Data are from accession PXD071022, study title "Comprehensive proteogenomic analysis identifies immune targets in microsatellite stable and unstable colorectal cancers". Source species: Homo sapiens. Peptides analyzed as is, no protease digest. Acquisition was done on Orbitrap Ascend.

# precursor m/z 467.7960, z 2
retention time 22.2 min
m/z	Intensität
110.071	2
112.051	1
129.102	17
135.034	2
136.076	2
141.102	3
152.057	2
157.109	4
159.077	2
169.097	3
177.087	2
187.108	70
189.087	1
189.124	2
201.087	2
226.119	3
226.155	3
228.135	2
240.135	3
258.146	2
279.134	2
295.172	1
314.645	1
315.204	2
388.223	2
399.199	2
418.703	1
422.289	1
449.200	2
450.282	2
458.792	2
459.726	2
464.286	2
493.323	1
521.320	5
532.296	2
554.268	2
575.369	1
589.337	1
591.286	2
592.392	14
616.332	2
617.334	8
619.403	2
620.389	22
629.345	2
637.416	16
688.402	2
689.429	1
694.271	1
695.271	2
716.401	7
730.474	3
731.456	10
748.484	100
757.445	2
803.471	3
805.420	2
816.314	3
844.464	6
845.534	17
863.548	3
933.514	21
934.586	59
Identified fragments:
m/z 169.10: y_2-H2O
m/z 187.11: y_2
m/z 226.16: int(KP)
m/z 315.20: y_3
m/z 422.29: a_4
m/z 450.28: b_4
m/z 458.79: prec-H2O++
m/z 464.29: int(PPVAV)
m/z 493.32: a_5
m/z 521.32: b_5
m/z 592.39: a_6
m/z 620.39: b_6
m/z 730.47: b_7-H2O
m/z 731.46: b_7-NH3
m/z 748.48: b_7
m/z 845.53: b_8
m/z 934.59: prec
Peptide call: RPPVAVKPA (99%)
Mods: none; Elemental formula: C43H75N13O10; Intensity explained: 67%; Cleavages seen: 5 of 8; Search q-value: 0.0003; Protein's organism: Homo sapiens; Measured neutral mass: 933.577 Da